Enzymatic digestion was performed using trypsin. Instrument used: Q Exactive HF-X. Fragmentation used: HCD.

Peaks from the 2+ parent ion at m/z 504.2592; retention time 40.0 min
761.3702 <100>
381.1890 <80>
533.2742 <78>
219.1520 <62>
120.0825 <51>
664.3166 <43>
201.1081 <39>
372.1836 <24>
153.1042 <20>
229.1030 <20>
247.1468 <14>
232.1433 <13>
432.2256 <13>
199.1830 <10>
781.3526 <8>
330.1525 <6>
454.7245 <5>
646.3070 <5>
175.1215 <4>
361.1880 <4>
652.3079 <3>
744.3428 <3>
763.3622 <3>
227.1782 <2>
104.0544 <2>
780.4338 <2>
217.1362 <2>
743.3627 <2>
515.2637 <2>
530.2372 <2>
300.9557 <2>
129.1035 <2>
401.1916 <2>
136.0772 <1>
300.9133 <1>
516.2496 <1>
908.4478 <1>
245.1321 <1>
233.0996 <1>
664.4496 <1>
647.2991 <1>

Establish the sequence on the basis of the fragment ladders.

Precursor m/z = 504.2592, charge = 2+, neutral mass = 1006.504 Da.

Take water plus a proton (19.018) as the start and read the y series from the C-terminus:
y1 175.1215: +156.1037 = R
y2 232.1433: +57.0218 = G
y3 361.1880: +129.0447 = E
y4 432.2256: +71.0376 = A
y5 533.2742: +101.0486 = T
y6 664.3166: +131.0424 = M
y7 761.3702: +97.0536 = P
y8 908.4478: +147.0776 = F
Between the last y ion and the whole peptide (MH+): 99.06 = V

Sequence matched: VFPMTAEGR (theoretical mass 1006.491 Da).

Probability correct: 99%
Matched peaks: 761.3702 [y7], 381.1890 [y7(2+)], 533.2742 [y5], 219.1520 [a2], 120.0825 [imm F], 664.3166 [y6], 201.1081 [int PM-CO], 372.1836 [y7-H2O(2+)], 229.1030 [int PM], 247.1468 [b2], 232.1433 [y2], 432.2256 [y4], 330.1525 [int PMT], 454.7245 [y8(2+)], 646.3070 [y6-H2O], 175.1215 [y1], 361.1880 [y3], 744.3428 [y7-NH3], 104.0544 [imm M], 217.1362 [int FP-CO], 743.3627 [y7-H2O], 515.2637 [y5-H2O], 530.2372 [int PMTAE], 401.1916 [int PMTA], 516.2496 [y5-NH3], 908.4478 [y8], 245.1321 [int FP], 233.0996 [int MT]